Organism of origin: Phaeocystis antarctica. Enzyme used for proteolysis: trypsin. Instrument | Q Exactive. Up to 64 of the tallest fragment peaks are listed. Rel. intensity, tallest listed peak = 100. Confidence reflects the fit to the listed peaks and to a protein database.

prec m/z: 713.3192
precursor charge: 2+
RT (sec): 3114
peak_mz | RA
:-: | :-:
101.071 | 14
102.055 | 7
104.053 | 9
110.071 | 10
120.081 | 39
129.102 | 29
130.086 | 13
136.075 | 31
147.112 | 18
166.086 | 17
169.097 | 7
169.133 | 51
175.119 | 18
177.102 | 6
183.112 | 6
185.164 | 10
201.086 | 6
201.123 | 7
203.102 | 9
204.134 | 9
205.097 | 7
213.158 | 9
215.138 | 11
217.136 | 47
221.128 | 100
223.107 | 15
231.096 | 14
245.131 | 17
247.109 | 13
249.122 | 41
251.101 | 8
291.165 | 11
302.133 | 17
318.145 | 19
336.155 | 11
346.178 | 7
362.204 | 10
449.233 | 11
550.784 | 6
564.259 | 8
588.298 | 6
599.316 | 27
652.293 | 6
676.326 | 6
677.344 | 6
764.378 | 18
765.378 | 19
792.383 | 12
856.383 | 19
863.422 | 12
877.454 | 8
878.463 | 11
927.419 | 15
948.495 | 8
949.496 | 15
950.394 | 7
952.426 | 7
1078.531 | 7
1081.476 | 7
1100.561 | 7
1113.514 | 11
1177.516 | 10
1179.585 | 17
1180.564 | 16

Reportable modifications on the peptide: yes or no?
Affirmative: oxidation on M10.

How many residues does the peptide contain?
Length: 12 residues.

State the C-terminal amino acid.
The residue is lysine (K).

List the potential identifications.
1) TFSYAGFEQM(+15.99)TK (0.99)

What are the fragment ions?
101.07 imm Q, 102.06 imm E, 104.05 imm M, 120.08 imm F, 129.10 y1-H2O, 130.09 y1-NH3, 136.08 imm Y, 147.11 y1, 221.13 a2, 249.12 b2, 318.15 b3-H2O, 336.16 b3, 588.30 y5-CH4SO, 652.29 y5, 792.38 y7-CH4SO, 856.38 y7, 863.42 y8-CH4SO, 927.42 y8, 1113.51 y10-CH4SO, 1177.52 y10

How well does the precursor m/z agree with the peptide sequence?
Theoretical m/z 713.3214; mass error -3.1 ppm.

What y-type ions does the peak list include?
y1, y5, y7, y8 and y10.